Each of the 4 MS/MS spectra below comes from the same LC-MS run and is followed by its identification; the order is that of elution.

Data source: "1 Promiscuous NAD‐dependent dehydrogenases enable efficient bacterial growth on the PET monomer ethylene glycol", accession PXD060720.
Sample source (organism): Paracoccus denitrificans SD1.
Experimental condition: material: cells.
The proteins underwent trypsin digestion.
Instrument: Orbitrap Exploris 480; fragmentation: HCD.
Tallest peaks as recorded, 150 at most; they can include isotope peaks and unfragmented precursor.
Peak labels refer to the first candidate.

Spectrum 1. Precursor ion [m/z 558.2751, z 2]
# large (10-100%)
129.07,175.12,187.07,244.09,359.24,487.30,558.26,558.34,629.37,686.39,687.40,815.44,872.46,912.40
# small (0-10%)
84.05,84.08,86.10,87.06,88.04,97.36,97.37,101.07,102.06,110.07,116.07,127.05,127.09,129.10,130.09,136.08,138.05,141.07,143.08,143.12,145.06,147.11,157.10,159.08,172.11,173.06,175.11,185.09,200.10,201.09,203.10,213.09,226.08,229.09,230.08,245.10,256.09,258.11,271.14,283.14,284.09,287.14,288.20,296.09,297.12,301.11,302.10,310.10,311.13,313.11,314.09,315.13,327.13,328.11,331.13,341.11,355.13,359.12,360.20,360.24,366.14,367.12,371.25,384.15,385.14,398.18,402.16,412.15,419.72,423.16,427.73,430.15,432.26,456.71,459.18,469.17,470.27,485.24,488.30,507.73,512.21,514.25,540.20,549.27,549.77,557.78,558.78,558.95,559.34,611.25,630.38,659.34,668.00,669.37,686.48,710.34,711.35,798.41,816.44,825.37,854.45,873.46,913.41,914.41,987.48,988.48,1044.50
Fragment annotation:
175.12	y(1)
288.20	y(2)
359.24	y(3)
487.30	y(4)
629.37	y(6)
686.39	y(7)
815.44	y(8)
872.46	y(9)
987.48	y(10)
1044.50	y(11)
129.07	b(2)
244.09	b(3)
301.11	b(4)
430.15	b(5)
470.27	y(4)-NH3
669.37	y(7)-NH3
798.41	y(8)-NH3
854.45	y(9)-H2O
427.73	y(9)-H2O++
485.24	y(10)-H2O++
226.08	b(3)-H2O
412.15	b(5)-H2O
469.17	b(6)-H2O
540.20	b(7)-H2O
611.25	b(8)-H2O
101.07	a(2)
402.16	a(5)
549.27	parent-H2O++
143.08	internal AA
145.06	internal GD-CO
159.08	internal GE-CO
172.11	internal AQ-CO
173.06	internal GD
187.07	internal GE
200.10	internal AQ
230.08	internal GDG
258.11	internal EGA
271.14	internal AAQ
284.09	internal DGE-H2O
302.10	internal DGE
315.13	internal GEGA
359.12	internal GDGE
84.05	imm E-H2O
86.10	imm L/I
88.04	imm D
102.06	imm E
245.10	b(3) iso1
360.24	y(3) iso1
488.30	y(4) iso1
549.77	parent-H2O++ iso1
630.38	y(6) iso1
687.40	y(7) iso1
816.44	y(8) iso1
873.46	y(9) iso1
988.48	y(10) iso1
Possible peptides:
1) AGDGEGAAQALR, probability 99%
Organism: Paracoccus denitrificans
Order not shown by the fragments: none

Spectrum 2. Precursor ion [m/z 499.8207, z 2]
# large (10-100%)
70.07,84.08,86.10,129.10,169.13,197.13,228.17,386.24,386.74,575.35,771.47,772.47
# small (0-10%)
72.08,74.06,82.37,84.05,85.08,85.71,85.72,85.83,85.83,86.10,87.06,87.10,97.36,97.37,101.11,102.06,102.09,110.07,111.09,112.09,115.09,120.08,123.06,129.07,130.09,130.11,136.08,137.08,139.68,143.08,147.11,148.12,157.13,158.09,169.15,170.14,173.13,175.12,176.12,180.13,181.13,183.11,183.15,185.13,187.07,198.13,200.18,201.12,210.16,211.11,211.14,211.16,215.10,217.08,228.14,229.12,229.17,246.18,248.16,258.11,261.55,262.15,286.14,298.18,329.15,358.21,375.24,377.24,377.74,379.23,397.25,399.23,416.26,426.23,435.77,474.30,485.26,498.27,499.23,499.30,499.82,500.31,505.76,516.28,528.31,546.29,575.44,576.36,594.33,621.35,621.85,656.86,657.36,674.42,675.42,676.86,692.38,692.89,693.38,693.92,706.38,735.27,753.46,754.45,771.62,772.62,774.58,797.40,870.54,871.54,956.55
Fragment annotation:
175.12	y(1)
262.15	y(2)
375.24	y(3)
474.30	y(4)
575.35	y(5)
674.42	y(6)
771.47	y(7)
386.24	y(7)++
870.54	y(8)
435.77	y(8)++
228.17	b(2)
158.09	y(1)-NH3
358.21	y(3)-NH3
753.46	y(7)-H2O
754.45	y(7)-NH3
377.24	y(7)-H2O++
210.16	b(2)-H2O
211.14	b(2)-NH3
101.11	a(1)
200.18	a(2)
499.82	parent++
169.13	internal VP-CO
173.13	internal VT-CO
183.11	internal VT-H2O
197.13	internal VP
201.12	internal VT
298.18	internal PVT
397.25	internal VPVT
70.07	imm P
72.08	imm V
74.06	imm T
84.08	imm K-NH3
86.10	imm L/I
112.09	imm R-NH3
85.08	imm K-NH3 iso1
87.10	imm L/I iso1
170.14	internal VP-CO iso1
176.12	y(1) iso1
198.13	internal VP iso1
211.16	b(2)-H2O iso1
229.17	b(2) iso1
377.74	y(7)-H2O++ iso1
386.74	y(7)++ iso1
576.36	y(5) iso1
675.42	y(6) iso1
772.47	y(7) iso1
871.54	y(8) iso1
Possible peptides:
1) KVPVTVLSR, probability 99%
Organism: Paracoccus denitrificans
Order not shown by the fragments: none

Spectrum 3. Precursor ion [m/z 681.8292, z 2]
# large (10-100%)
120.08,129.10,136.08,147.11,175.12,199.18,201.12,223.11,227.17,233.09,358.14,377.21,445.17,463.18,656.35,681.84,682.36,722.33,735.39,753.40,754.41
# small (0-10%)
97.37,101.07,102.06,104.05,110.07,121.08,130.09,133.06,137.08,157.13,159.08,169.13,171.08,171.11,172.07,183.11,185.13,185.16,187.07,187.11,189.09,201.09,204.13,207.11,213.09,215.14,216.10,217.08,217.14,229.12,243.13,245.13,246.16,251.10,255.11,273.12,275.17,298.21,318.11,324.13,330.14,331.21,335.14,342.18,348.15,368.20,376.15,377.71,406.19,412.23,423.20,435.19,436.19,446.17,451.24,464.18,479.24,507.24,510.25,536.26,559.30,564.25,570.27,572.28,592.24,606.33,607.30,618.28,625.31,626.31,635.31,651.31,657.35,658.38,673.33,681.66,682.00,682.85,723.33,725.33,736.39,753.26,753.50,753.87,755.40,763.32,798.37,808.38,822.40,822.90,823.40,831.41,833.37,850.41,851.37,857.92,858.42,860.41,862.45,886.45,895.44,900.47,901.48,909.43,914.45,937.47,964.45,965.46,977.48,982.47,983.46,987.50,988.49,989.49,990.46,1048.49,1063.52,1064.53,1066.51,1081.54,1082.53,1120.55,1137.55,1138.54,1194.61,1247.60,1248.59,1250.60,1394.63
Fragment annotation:
147.11	y(1)
275.17	y(3)
412.23	y(4)
559.30	y(5)
656.35	y(6)
753.40	y(7)
377.21	y(7)++
900.47	y(8)
987.50	y(9)
213.09	b(2)
376.15	b(3)
463.18	b(4)
129.10	y(1)-H2O
130.09	y(1)-NH3
201.12	y(2)-NH3
736.39	y(7)-NH3
358.14	b(3)-H2O
445.17	b(4)-H2O
592.24	b(5)-H2O
564.25	b(10)-H2O++
348.15	a(3)
435.19	a(4)
217.14	internal FP-CO
223.11	internal YS-CO
233.09	internal YS-H2O
245.13	internal FP
251.10	internal YS
342.18	internal FPP
479.24	internal PPFH
536.26	internal PPFHG
607.30	internal PPFHGA
101.07	imm Q
110.07	imm H
120.08	imm F
136.08	imm Y
121.08	imm F iso1
137.08	imm Y iso1
377.71	y(7)++ iso1
436.19	a(4) iso1
446.17	b(4)-H2O iso1
464.18	b(4) iso1
657.35	y(6) iso1
754.41	y(7) iso1
901.48	y(8) iso1
Possible peptides:
1) (pyro)-QTYSFPPFHGAK, probability 99%
Organism: Paracoccus denitrificans
Order not shown by the fragments: Q1-T2, G10-A11

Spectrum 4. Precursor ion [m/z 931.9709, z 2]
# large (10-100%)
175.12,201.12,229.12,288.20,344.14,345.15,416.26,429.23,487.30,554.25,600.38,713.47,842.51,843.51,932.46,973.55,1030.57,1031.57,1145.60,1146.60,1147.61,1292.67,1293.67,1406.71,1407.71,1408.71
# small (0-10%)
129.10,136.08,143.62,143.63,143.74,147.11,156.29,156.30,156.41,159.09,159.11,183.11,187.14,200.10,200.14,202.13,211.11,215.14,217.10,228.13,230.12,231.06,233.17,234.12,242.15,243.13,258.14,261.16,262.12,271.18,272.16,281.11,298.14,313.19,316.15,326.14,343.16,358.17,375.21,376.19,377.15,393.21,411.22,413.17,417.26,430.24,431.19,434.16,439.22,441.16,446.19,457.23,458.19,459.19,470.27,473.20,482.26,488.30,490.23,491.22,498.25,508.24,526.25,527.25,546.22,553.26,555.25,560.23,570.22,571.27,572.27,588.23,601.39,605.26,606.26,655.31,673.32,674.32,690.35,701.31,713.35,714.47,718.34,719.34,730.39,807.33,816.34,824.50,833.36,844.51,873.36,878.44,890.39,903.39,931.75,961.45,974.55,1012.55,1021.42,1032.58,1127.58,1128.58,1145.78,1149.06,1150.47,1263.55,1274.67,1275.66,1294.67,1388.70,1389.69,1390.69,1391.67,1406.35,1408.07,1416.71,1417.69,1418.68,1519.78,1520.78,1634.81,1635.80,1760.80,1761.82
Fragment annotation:
175.12	y(1)
288.20	y(2)
416.26	y(3)
487.30	y(4)
600.38	y(5)
713.47	y(6)
842.51	y(7)
973.55	y(8)
1030.57	y(9)
1145.60	y(10)
1292.67	y(11)
1406.71	y(12)
1634.81	y(14)
229.12	b(2)
344.14	b(3)
457.23	b(4)
571.27	b(5)
718.34	b(6)
833.36	b(7)
890.39	b(8)
1021.42	b(9)
1150.47	b(10)
1263.55	b(11)
271.18	y(2)-NH3
470.27	y(4)-NH3
824.50	y(7)-H2O
1012.55	y(9)-H2O
1127.58	y(10)-H2O
1274.67	y(11)-H2O
1388.70	y(12)-H2O
1389.69	y(12)-NH3
211.11	b(2)-H2O
326.14	b(3)-H2O
439.22	b(4)-H2O
553.26	b(5)-H2O
554.25	b(5)-NH3
701.31	b(6)-NH3
816.34	b(7)-NH3
873.36	b(8)-NH3
201.12	a(2)
316.15	a(3)
429.23	a(4)
690.35	a(6)
200.10	internal AQ
200.14	internal IN-CO
215.14	internal EL-CO
228.13	internal IN
231.06	internal DD
234.12	internal NF-CO
242.15	internal QI
243.13	internal EL
262.12	internal NF
313.19	internal IAQ
343.16	internal DIN
375.21	internal INF
377.15	internal NFD
431.19	internal GMEL
434.16	internal NFDG
458.19	internal DDIN
490.23	internal DINF
202.13	a(2) iso1
230.12	b(2) iso1
345.15	b(3) iso1
417.26	y(3) iso1
430.24	a(4) iso1
459.19	internal DDIN iso1
488.30	y(4) iso1
555.25	b(5)-NH3 iso1
572.27	b(5) iso1
601.39	y(5) iso1
714.47	y(6) iso1
719.34	b(6) iso1
843.51	y(7) iso1
974.55	y(8) iso1
1031.57	y(9) iso1
1032.58	y(9) iso2
1128.58	y(10)-H2O iso1
1146.60	y(10) iso1
1147.61	y(10) iso2
1275.66	y(11)-H2O iso1
1293.67	y(11) iso1
1294.67	y(11) iso2
1390.69	y(12)-NH3 iso1
1407.71	y(12) iso1
1408.71	y(12) iso2
Possible peptides:
1) LDDINFDGMELIAQIR, probability 99%
Organism: Paracoccus denitrificans
Order not shown by the fragments: L1-D2